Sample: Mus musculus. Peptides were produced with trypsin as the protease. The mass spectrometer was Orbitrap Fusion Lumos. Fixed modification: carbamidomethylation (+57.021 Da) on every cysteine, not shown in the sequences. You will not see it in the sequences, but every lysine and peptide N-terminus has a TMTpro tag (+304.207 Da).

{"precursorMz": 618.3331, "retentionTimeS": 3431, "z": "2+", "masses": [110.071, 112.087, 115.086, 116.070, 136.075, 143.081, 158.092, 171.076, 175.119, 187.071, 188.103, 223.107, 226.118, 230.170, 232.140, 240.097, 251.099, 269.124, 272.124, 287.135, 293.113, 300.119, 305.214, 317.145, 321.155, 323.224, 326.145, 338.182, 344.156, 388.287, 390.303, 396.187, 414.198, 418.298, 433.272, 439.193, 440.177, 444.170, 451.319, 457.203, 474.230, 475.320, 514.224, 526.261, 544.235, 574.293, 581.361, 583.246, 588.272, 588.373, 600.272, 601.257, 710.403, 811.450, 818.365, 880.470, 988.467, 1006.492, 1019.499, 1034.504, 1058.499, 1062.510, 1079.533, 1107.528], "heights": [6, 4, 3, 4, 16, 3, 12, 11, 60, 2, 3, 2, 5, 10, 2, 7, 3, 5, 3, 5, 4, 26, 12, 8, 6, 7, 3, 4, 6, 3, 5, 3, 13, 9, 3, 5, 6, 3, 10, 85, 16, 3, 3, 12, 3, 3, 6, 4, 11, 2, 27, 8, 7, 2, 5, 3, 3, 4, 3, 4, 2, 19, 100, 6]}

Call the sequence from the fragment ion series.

From precursor m/z 618.3331 and charge 2+, the neutral mass comes to 1234.652 Da.

y fragments, read from the C-terminus, starting with one water and one proton (19.018):
y1 175.119: +156.101 = R
y2 338.182: +163.063 = Y
y4 526.261: +188.079 = a gap that could be G + M, or S + T
y6 818.365: +292.104 = a gap that could be E + Y
Last y ion to MH+: 417.29 = L/I with the terminal +304.21

b ladder (N-terminus first), start = proton (1.007):
b1 418.298: +417.291 = L/I with the terminal +304.21
b2 581.361: +163.063 = Y
b3 710.403: +129.042 = E
b4 811.450: +101.047 = T
Remainder from the last b ion to MH+ minus water: 406.20 = a gap (residues unknown)

The complement of y 338.182 lies 87.03 from b 811.450: S

The spectrum matches LYETSYR, whose calculated mass is 1234.652 Da. The masses do not tell L from I, so that choice is not read from the ladders.

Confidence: 99%
Matched peaks: 112.087: R-NH3 immonium | 136.075: Y immonium | 158.092: y1-NH3 | 175.119: y1 | 305.214: cleaved tag | 321.155: y2-NH3 | 338.182: y2 | 390.303: a1 | 418.298: b1 | 526.261: y4 | 581.361: b2 | 710.403: b3 | 811.450: b4 | 818.365: y6 | 880.470: b5-H2O